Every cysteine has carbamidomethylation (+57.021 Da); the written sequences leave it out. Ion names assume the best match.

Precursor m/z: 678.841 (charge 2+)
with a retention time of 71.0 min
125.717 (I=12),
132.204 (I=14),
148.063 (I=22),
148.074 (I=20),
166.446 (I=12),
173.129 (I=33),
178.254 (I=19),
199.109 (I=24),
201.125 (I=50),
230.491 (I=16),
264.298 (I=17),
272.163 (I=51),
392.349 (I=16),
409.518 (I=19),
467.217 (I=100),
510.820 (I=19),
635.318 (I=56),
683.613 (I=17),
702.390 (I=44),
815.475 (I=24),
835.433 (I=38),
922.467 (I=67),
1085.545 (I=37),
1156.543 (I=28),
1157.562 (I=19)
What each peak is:
| m/z | ion |
|---|---|
| 635.318 | y6 |
| 835.433 | y8 +SI |
| 922.467 | y9 +S |
| 201.125 | b2 +SL |
| 272.163 | b3 +A |
| 173.129 | a2 |
Best hit: SLAYSSISSTANR
Reliability: high
Matched intensity: 38%
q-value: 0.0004
Protein's organism: Caenorhabditis elegans
Observed mass: 1355.667 Da

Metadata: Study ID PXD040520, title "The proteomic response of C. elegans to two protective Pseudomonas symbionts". Species of origin: Caenorhabditis elegans. The sample: material: whole body; genotype: wild type; treatment: Pseudomonas lurida MYb11; time: 12 h post L4 (young adult); medium: peptone-free medium plates. Proteins were subjected to digestion with trypsin. Tandem mass spectra were obtained on Orbitrap Fusion Lumos by means of HCD fragmentation.